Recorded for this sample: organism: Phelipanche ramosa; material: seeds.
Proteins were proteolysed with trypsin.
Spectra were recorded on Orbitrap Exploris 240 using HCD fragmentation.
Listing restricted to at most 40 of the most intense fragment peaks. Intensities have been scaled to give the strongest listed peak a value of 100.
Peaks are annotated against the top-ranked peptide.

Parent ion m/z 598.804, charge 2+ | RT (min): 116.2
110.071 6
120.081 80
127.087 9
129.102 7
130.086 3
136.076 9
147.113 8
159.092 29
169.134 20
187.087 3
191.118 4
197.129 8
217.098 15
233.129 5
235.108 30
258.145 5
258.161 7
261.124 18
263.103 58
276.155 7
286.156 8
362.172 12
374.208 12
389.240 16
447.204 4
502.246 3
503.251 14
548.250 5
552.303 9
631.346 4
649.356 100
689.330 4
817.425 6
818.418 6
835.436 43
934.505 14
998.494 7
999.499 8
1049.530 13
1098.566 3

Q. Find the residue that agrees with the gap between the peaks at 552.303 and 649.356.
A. It works out to 97.053, which fits proline (P) (residue mass 97.053).

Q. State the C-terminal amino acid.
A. Lysine, i.e. K.

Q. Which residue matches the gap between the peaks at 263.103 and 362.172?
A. The step is 99.069; valine (V) has residue mass 99.068 and matches it.

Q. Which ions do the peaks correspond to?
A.
147.113  y1 +K
276.155  y2 +E
389.240  y3 +L
552.303  y4 +Y
649.356  y5 +P
835.436  y6 +W
934.505  y7 +V
1049.530  y8 +D
263.103  b2 +FD
362.172  b3 +V
548.250  b4 +W
129.102  y1-H2O
130.086  y1-NH3
258.145  y2-H2O
631.346  y5-H2O
817.425  y6-H2O
235.108  a2
233.129  internal PY-CO
258.161  internal VW-CO
261.124  internal PY
286.156  internal VW
374.208  internal PYL
447.204  internal WPY
503.251  internal PYLE
120.081  immonium F
136.076  immonium Y
159.092  immonium W

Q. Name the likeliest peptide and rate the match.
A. FDVWPYLEK, near certain, 99%

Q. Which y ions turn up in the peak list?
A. y1, y2, y3, y4, y5, y6, y7 and y8.

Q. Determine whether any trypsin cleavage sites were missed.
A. Zero missed sites.